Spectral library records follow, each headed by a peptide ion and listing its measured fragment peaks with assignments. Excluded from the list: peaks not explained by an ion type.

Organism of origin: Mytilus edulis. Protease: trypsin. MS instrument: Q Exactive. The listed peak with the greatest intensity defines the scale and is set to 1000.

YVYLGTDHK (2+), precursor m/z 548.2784
[136.076, 1000](immonium Y)  [235.144, 623](a2+)  [86.097, 466](immonium L/I)
[129.102, 394](y1-H2O+)  [84.081, 263](immonium K-NH3)  [833.413, 249](y7+)
[110.072, 236](immonium H)  [557.268, 225](y5+)  [263.139, 219](b2+)
[284.171, 167](y2+)  [147.112, 138](y1+)  [130.086, 116](y1-NH3+)
[670.350, 115](y6+)  [539.256, 109](y5-H2O+)  [266.160, 79](y2-H2O+)
[88.039, 38](immonium D)  [815.405, 36](y7-H2O+)  [387.186, 35](int LGTD)
Probability correct: 99%